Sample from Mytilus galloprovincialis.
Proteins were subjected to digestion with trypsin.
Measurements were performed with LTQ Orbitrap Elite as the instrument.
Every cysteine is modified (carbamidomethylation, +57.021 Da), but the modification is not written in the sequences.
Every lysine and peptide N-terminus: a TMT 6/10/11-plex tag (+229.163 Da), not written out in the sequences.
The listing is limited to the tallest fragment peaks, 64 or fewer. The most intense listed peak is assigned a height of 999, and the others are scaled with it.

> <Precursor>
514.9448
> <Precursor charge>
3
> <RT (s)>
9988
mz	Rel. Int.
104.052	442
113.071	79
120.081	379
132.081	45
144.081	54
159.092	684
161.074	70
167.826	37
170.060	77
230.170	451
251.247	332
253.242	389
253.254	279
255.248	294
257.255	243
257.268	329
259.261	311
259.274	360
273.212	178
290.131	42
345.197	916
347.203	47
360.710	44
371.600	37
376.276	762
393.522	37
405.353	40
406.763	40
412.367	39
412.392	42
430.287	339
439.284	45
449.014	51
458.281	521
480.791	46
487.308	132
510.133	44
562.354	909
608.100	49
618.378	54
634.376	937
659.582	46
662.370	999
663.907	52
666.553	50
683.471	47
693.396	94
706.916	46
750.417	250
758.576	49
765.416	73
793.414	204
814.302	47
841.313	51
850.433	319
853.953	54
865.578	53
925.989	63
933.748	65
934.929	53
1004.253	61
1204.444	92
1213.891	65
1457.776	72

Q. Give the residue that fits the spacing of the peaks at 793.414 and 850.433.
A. The spacing of 57.019 matches glycine (G), whose residue mass is 57.021.

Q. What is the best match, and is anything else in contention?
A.
1. DLGFMGMWK | 0.99

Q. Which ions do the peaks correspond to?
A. 376.276 (y1), 562.354 (y2), 693.396 (y3), 347.203 (y3 2+), 750.417 (y4), 345.197 (b1), 458.281 (b2), 662.370 (b4), 793.414 (b5), 850.433 (b6), 430.287 (a2), 487.308 (a3), 634.376 (a4), 765.416 (a5), 104.052 (imm. M), 120.081 (imm. F), 159.092 (imm. W), 230.170 (cleaved tag)

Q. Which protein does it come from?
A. Solute carrier family 25 (Mitochondrial phosphate transporter), member 3 (MGAL_10B006256, A0A8B6FIW7), residues 331 to 339.

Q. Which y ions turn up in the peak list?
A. y1, y2, y3 and y4.

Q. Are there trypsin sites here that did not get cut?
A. No, none.